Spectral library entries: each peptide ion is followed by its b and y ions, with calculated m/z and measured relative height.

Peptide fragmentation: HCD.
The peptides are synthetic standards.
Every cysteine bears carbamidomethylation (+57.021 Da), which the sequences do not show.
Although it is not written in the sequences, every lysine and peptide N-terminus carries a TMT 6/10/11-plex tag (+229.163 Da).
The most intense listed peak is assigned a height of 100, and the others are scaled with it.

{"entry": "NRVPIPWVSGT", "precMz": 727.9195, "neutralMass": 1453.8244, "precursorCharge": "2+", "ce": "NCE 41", "msms": [[120.066, 9, "y1"], [177.087, 6, "y2"], [264.119, 2, "y3"], [344.213, 5, "b1"], [363.187, 1, "y4"], [405.263, 33, "b5 2+"], [453.790, 100, "b6 2+"], [500.314, 28, "b2"], [546.829, 58, "b7 2+"], [596.364, 12, "b8 2+"], [599.383, 13, "b3"], [639.880, 4, "b9 2+"], [646.320, 6, "y6"], [696.435, 9, "b4"], [809.519, 42, "b5"], [906.572, 5, "b6"], [1092.652, 19, "b7"], [1111.626, 1, "y10"]]}

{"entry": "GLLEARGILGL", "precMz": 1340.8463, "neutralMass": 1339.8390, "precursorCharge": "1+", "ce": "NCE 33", "msms": [[400.276, 13, "b2"], [513.360, 17, "b3"], [628.414, 9, "y6"], [642.402, 36, "b4"], [699.451, 100, "y7"], [713.440, 15, "b5"], [869.541, 36, "b6"], [926.562, 4, "b7"], [941.578, 6, "y9"], [1039.646, 5, "b8"], [1152.730, 6, "b9"], [1209.752, 12, "b10"]]}

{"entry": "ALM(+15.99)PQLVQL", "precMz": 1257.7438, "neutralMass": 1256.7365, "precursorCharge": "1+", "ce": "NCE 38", "msms": [[260.160, 3, "y2"], [301.207, 69, "b1"], [359.229, 1, "y3"], [414.291, 100, "b2"], [561.327, 32, "b3"], [658.380, 1, "b4"], [697.424, 4, "y6"], [786.438, 12, "b5"], [899.522, 6, "b6"], [998.591, 2, "b7"]]}

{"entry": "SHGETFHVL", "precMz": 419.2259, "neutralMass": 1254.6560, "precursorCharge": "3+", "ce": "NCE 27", "msms": [[132.102, 15, "y1"], [227.634, 32, "b2 2+"], [231.170, 21, "y2"], [256.145, 15, "b3 2+"], [317.202, 7, "b1"], [320.666, 21, "b4 2+"], [368.229, 8, "y3"], [371.190, 46, "b5 2+"], [444.724, 36, "b6 2+"], [454.261, 15, "b2"], [511.283, 4, "b3"], [513.254, 100, "b7 2+"], [562.788, 3, "b8 2+"], [616.345, 7, "y5"], [640.325, 4, "b4"], [741.373, 14, "b5"], [802.409, 8, "y7"], [888.441, 51, "b6"]]}

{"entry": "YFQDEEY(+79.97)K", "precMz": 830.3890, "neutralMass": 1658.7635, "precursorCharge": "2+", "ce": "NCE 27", "msms": [[376.276, 19, "y1"], [393.234, 70, "b1"], [540.302, 23, "b2"], [619.305, 26, "y2"], [634.276, 7, "y7 2+"], [668.361, 26, "b3"], [748.348, 10, "y3"], [783.387, 100, "b4"], [877.391, 33, "y4"], [912.430, 18, "b5"], [992.418, 25, "y5"], [1041.473, 15, "b6"], [1267.545, 36, "y7"]]}

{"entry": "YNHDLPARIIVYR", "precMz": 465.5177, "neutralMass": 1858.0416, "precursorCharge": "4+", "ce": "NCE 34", "msms": [[175.119, 40, "y1"], [322.671, 23, "b3 2+"], [329.875, 2, "y8 3+"], [338.182, 6, "y2"], [380.185, 65, "b4 2+"], [393.234, 24, "b1"], [399.551, 3, "b8 3+"], [410.264, 11, "y6 2+"], [436.727, 6, "b5 2+"], [437.251, 14, "y3"], [445.782, 9, "y7 2+"], [451.598, 5, "y11 3+"], [494.309, 100, "y8 2+"], [507.276, 85, "b2"], [550.335, 16, "y4"], [550.851, 76, "y9 2+"], [608.364, 43, "y10 2+"], [644.335, 3, "b3"], [655.364, 3, "b9 2+"], [663.419, 18, "y5"], [676.893, 3, "y11 2+"], [711.906, 2, "b10 2+"], [759.362, 9, "b4"], [872.446, 2, "b5"]]}

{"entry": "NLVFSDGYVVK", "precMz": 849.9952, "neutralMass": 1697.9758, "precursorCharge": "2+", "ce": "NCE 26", "msms": [[344.213, 35, "b1"], [376.276, 96, "y1"], [457.297, 64, "b2"], [475.344, 43, "y2"], [556.366, 96, "b3"], [574.413, 22, "y3"], [703.434, 33, "b4"], [737.476, 6, "y4"], [790.466, 16, "b5"], [794.497, 100, "y5"], [905.493, 91, "b6"], [909.524, 15, "y6"], [962.514, 12, "b7"], [996.556, 36, "y7"], [1125.578, 20, "b8"], [1143.625, 71, "y8"], [1224.646, 26, "b9"], [1242.693, 38, "y9"], [1323.715, 35, "b10"], [1355.777, 17, "y10"]]}

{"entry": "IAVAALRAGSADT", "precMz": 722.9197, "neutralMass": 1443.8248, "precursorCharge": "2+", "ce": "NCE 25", "msms": [[235.092, 2, "y2"], [343.254, 29, "b1"], [414.291, 14, "b2"], [462.813, 7, "b7 2+"], [498.332, 2, "b8 2+"], [513.360, 10, "b3"], [521.220, 1, "y6"], [570.359, 2, "b10 2+"], [584.397, 6, "b4"], [605.877, 5, "b11 2+"], [655.434, 4, "b5"], [663.391, 100, "b12 2+"], [677.321, 2, "y7"], [790.405, 1, "y8"], [861.442, 2, "y9"], [932.480, 5, "y10"], [1031.548, 4, "y11"], [1102.585, 9, "y12"]]}

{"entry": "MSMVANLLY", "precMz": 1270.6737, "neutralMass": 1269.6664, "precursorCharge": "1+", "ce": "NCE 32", "msms": [[361.211, 11, "b1"], [448.243, 19, "b2"], [579.283, 55, "b3"], [678.352, 63, "b4"], [749.389, 53, "b5"], [863.432, 100, "b6"], [976.516, 70, "b7"], [1089.600, 29, "b8"]]}

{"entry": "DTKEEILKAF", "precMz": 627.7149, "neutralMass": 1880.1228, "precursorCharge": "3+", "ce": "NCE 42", "msms": [[345.197, 32, "b1"], [402.255, 6, "b3 2+"], [446.245, 9, "b2"], [466.776, 20, "b4 2+"], [531.298, 100, "b5 2+"], [587.840, 39, "b6 2+"], [594.381, 45, "y3"], [644.382, 29, "b7 2+"], [707.465, 27, "y4"], [718.450, 4, "y8 2+"], [768.974, 10, "y9 2+"], [803.503, 2, "b3"], [820.549, 10, "y5"], [932.545, 3, "b4"], [949.592, 4, "y6"], [1061.588, 10, "b5"], [1078.635, 3, "y7"], [1174.672, 5, "b6"], [1287.756, 4, "b7"]]}

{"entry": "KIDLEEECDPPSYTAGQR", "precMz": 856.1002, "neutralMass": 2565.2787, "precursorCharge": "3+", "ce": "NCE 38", "msms": [[175.119, 9, "y1"], [294.218, 6, "b1 2+"], [303.178, 1, "y2"], [350.760, 4, "b2 2+"], [360.199, 4, "y3"], [408.273, 88, "b3 2+"], [431.236, 6, "y4"], [440.220, 8, "y8 2+"], [464.815, 9, "b4 2+"], [488.746, 18, "y9 2+"], [529.337, 30, "b5 2+"], [532.284, 9, "y5"], [546.259, 2, "y10 2+"], [587.428, 9, "b1"], [593.858, 27, "b6 2+"], [658.379, 23, "b7 2+"], [695.347, 8, "y6"], [700.512, 3, "b2"], [738.394, 5, "b8 2+"], [782.379, 13, "y7"], [795.908, 43, "b9 2+"], [815.539, 14, "b3"], [844.434, 2, "b10 2+"], [879.432, 32, "y8"], [928.623, 3, "b4"], [976.485, 100, "y9"], [1057.666, 5, "b5"], [1091.512, 1, "y10"], [1186.708, 4, "b6"], [1251.542, 1, "y11"], [1315.751, 2, "b7"], [1590.809, 3, "b9"]]}